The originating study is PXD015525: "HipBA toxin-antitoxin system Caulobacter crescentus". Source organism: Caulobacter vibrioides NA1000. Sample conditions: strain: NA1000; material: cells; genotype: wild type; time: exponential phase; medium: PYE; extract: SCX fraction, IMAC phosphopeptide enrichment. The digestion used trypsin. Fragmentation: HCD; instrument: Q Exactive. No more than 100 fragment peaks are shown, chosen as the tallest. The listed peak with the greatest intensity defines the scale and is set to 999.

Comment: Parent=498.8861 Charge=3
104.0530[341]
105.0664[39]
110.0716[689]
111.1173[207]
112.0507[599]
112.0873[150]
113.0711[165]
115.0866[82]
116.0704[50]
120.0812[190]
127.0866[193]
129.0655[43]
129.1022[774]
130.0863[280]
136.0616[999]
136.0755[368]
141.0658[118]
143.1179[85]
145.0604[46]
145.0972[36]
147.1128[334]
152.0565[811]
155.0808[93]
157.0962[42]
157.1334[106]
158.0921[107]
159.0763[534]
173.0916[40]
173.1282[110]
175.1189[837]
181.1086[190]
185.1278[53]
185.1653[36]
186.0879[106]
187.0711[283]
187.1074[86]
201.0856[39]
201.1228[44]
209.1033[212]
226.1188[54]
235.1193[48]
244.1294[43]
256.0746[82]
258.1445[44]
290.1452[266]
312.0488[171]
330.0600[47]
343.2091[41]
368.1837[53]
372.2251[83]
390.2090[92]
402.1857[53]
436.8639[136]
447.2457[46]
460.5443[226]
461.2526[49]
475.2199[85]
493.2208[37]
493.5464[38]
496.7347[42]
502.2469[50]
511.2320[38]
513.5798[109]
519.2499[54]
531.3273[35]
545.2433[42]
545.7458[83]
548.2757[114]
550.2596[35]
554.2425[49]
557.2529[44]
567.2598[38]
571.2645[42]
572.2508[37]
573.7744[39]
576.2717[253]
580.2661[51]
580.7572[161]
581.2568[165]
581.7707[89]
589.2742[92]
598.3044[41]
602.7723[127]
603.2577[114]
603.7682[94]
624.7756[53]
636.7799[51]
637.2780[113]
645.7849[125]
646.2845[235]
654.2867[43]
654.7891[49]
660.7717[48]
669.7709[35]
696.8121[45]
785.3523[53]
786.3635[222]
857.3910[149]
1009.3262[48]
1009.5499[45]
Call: DAMAEEMRRDDR
Assignment confidence: 90%
Other possibilities: none found
PTMs: none
Molecular formula: C56H95N21O23S2
Calculated mass: 1493.6351 Da
Mass error: +0.9 ppm
Matched intensity: 28%
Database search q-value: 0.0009
From protein: Pyruvate dehydrogenase E1 component subunit beta (CCNA_01800, A0A0H3C950)
Location: 136-147
Organism: Caulobacter vibrioides
Fragment ions: 104.0530 = Imm-M, 112.0873 = Imm-R-17, 158.0921 = y1-17, 159.0763 = a2, 175.1189 = y1, 187.0711 = b2, 290.1452 = y2, 436.8639 = y10^3+, 460.5443 = y11^3+, 545.2433 = y8-17^2+, 545.7458 = b9^2+, 580.2661 = y9-18^2+, 580.7572 = y9-17^2+, 581.2568 = y9-17^2+ M+1, 589.2742 = y9^2+, 603.2577 = b10^2+, 645.7849 = y10-18^2+, 646.2845 = y10-17^2+, 654.7891 = y10^2+, 660.7717 = b11^2+